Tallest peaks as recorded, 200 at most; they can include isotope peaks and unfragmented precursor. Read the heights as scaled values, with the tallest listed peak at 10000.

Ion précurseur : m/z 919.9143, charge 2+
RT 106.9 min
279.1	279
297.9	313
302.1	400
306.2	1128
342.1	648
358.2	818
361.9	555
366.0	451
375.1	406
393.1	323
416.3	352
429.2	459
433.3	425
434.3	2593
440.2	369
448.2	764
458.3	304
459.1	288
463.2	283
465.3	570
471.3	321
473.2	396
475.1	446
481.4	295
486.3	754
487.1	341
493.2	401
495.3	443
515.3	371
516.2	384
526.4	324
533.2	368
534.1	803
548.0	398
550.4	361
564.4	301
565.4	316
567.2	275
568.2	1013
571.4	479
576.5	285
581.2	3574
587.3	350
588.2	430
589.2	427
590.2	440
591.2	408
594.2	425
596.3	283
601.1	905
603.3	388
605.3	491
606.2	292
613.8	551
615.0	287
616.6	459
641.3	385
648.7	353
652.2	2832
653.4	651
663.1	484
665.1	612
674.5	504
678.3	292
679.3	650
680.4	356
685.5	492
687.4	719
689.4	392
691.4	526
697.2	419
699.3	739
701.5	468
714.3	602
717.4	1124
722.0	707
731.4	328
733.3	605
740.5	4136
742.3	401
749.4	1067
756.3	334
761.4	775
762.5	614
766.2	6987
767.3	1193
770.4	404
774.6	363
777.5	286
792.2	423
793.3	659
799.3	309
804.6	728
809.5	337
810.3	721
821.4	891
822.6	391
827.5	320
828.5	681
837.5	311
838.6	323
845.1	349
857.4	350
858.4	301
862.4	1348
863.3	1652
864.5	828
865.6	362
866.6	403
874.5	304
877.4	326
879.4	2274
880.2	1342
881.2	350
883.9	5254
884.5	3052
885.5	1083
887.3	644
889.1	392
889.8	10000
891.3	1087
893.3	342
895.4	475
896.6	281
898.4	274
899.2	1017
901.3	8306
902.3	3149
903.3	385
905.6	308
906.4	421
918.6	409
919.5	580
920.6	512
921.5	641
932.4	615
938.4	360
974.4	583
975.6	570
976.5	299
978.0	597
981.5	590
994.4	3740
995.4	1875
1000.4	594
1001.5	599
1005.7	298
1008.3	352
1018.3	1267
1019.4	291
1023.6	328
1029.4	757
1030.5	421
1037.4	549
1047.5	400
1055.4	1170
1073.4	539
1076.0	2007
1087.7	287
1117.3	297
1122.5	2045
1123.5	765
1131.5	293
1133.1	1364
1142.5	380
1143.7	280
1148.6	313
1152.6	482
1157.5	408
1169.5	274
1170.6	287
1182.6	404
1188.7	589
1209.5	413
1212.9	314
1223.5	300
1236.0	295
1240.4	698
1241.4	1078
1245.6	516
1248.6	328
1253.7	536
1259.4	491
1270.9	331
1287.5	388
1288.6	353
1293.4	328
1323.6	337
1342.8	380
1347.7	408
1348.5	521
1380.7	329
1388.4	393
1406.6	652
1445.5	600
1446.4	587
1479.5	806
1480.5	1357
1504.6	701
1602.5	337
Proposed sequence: ETEPEMQDINAFQMR, confident
Mods: none | Calculated mass: 1837.7975 Da | Precursor error: +9.0 ppm | Intensity explained: 27% | Bond coverage: 9 of 14 | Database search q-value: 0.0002 | Protein: Uncharacterized protein YicN (yicN, P0ADL5) | Protein positions: 121-135 | Taxon: Escherichia coli | Measured neutral mass: 1837.814 Da | Order not fixed by the main ion series: E1-E3, P4-M6, M14-R15
Fragment annotation: 306.2: y2; 434.3: y3; 581.2: y4; 652.2: y5; 766.2: y6; 879.4: y7; 994.4: y8; 1122.5: y9; 1479.5: y12; 740.5: y12^2+; 1073.4: b9; 862.4: y7-NH3; 342.1: b3-H2O; 568.2: b5-H2O; 1055.4: b9-H2O; 1240.4: b11-H2O; 1241.4: b11-NH3; 653.4: y5 isotope; 767.3: y6 isotope; 880.2: y7 isotope; 995.4: y8 isotope; 1123.5: y9 isotope

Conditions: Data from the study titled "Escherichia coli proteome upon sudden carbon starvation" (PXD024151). The material is from Escherichia coli. Sample conditions: material: cells. Enzyme used for proteolysis: trypsin. Data were collected with CID fragmentation on LTQ Orbitrap Elite. MS2 resolution: low (0.5 m/z tolerance).